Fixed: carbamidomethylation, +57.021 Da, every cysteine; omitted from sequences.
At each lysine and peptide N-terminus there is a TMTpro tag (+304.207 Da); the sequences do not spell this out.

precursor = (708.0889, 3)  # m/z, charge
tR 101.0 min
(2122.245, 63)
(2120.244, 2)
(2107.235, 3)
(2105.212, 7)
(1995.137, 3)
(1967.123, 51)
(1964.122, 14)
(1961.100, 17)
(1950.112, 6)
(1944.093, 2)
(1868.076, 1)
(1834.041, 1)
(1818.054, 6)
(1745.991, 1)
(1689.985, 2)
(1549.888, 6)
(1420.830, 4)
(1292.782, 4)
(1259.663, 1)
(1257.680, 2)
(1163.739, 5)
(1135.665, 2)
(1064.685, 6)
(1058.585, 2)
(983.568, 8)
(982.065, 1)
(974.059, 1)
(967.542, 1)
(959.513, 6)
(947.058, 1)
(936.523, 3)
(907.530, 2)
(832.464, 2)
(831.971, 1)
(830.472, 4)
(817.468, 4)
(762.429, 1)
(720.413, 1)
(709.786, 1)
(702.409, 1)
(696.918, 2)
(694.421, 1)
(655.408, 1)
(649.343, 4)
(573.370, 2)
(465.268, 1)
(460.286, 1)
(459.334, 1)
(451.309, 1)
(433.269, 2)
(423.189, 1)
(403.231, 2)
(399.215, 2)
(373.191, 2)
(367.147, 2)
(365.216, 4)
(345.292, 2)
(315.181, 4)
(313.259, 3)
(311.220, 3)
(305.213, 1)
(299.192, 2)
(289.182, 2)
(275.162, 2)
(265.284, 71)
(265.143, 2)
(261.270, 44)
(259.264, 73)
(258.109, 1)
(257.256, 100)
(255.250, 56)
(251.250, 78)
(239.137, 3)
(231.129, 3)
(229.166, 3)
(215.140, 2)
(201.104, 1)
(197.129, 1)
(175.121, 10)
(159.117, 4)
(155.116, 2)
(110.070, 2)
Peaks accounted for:
175.121,y1
460.286,y4
573.370,y5
702.409,y6
830.472,y7
959.513,y8
1058.585,y9
1257.680,y11
1689.985,y12
433.269,b1
1064.685,b4
1163.739,b5
1292.782,b6
1420.830,b7
1549.888,b8
831.971,b9 2+
1745.991,b10-H2O
1818.054,b11-NH3
2122.245,precursor
305.213,intact tag
Top candidate: QKAQVEQELTALR
Reliability: 90%
Alternative assignments: none in contention
Modifications: only the fixed ones
Bonds covered: 9 of 12
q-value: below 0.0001
Protein match: Plectin (LOC113834516, A0A8C2MMF7)
Protein positions: 2325-2337
Protein's organism: Cricetulus griseus
Probably co-isolated: AASDIAMTELPPTHPIR/3 at m/z 708.72, with b4 649.343, y6 720.413, b5 762.429, y7 817.468

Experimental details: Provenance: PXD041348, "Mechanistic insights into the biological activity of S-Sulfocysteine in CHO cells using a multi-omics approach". Sample from Cricetulus griseus. The sample: run type: fraction series; strain: CHO-K1 GS; material: cells; extract: tryptic peptides, high pH reversed-phase fraction; fraction: fraction 3. The digestion used trypsin. Acquired on timsTOF Pro.